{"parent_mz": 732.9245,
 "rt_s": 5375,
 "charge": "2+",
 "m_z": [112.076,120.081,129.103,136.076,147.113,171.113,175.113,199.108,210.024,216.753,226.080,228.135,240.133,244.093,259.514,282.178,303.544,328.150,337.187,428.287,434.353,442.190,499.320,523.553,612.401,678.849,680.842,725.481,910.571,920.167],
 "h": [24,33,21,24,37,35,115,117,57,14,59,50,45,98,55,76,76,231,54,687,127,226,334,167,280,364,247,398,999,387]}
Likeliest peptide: [+27.9949]-AVENINAIIAPALK [very likely]
Formula: C66H113N17O20 | Monoisotopic mass: 1463.8348 Da | Precursor error: -0.2 ppm | Matched intensity: 67% | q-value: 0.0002
Marked peaks: y1-H2O at 129.103, y1 at 147.113, a2 at 171.113, b2 at 199.108, internal EN-H2O at 226.080, internal NI at 228.135, internal APA at 240.133, internal EN at 244.093, b3 at 328.150, y4 at 428.287, b4 at 442.190, y5 at 499.320, y6 at 612.401, y7 at 725.481, y9 at 910.571

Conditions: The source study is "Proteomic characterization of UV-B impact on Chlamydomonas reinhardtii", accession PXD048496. The material is from Chlamydomonas reinhardtii. Sample details: material: cells, membrane-enriched pellet; treatment: control (UV-B blocked); time: 16 h; medium: High Salt Medium. Proteins were proteolysed with trypsin. Analysis was carried out on Q Exactive HF.